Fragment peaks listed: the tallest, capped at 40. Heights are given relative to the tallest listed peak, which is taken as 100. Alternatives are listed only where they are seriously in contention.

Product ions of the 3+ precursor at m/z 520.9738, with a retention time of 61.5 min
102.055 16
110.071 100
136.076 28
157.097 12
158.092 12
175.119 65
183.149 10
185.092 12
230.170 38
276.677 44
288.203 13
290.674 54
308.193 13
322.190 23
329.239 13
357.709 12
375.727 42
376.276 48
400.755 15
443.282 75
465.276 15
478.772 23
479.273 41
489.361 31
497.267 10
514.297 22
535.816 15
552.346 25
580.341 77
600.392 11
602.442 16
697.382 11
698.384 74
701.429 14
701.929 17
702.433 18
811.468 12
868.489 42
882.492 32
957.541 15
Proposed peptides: {"[TMT6plex]-VNHIGLPSPIER": 0.99}
Formula: C67[13C]4H118N19[15N]O19
Calculated monoisotopic mass: 1559.8987 Da
Neutral mass: 1559.900 Da
Order taken from the database: P7-S8, P9-E11
What each peak is: 175.119 (y1+), 514.297 (y4+), 698.384 (y6+), 811.468 (y7+), 868.489 (y8+), 329.239 (b1+), 443.282 (b2+), 580.341 (b3+), 290.674 (b3++), 375.727 (b5++), 158.092 (y1-NH3+), 497.267 (y4-NH3+), 552.346 (a3+), 157.097 (internal PS-CO), 185.092 (internal PS), 102.055 (Imm-E), 110.071 (Imm-H), 230.170 (cleaved tag)

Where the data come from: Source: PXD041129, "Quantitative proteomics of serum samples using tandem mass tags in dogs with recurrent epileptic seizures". Sample species: Canis lupus. Conditions of this sample: material: serum. The proteins were cleaved with trypsin. Instrument used: Q Exactive.